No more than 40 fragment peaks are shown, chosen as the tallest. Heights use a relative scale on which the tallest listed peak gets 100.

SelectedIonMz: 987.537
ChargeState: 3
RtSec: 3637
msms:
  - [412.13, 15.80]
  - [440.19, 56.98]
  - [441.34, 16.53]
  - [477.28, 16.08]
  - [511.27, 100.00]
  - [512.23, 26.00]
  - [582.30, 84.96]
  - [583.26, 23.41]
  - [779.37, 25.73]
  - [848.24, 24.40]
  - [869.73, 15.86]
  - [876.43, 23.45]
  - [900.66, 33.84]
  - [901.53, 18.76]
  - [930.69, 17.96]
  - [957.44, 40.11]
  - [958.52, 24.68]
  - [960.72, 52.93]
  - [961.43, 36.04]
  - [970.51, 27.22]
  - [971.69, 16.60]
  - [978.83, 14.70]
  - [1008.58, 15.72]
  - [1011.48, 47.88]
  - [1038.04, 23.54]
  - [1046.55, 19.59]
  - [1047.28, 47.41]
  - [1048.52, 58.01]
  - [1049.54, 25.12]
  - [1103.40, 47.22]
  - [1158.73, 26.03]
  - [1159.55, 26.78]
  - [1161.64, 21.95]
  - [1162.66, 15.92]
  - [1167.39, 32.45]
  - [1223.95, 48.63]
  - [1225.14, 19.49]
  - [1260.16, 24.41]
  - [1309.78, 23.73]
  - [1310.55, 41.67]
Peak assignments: 848.24: y16^2, 869.73: b9, 876.43: y8, 900.66: b18^2, 957.44: b19^2, 960.72: y18^2, 1011.48: y19^2, 1046.55: y20^2, 1048.52: y10, 1049.54: y10 isotope, 1103.40: y21^2, 1161.64: y11, 1162.66: y11 isotope, 1167.39: y22^2, 1223.95: y23^2, 1309.78: y25^2
Candidates: {"ATAVTALQLATPKPEVAHLGDSVESLADR": "90%"}
Chemical formula: C128H214N36O44
Explained intensity: 42%
Bonds covered: 11 of 28
Precursor neutral mass: 2959.589 Da
Residues the ladder does not order: A1-V4, T5-A6, P12-K13, P14-H18, G20-D21, S22-R29

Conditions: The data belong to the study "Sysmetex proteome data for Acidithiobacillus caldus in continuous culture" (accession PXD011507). The sample material stems from Acidithiobacillus caldus. Sample details: strain: DSM 8584; genome: GCF_000175575.2; setting: axenic continuous culture, 38 °C; medium: Mackintosh basal salt medium with 5 mM potassium tetrathionate, pH 2.0. Digestion was done with trypsin. Acquisition details: instrument LTQ Orbitrap Elite, fragmentation CID. Fragment masses are of low resolution, good to about 0.5 m/z.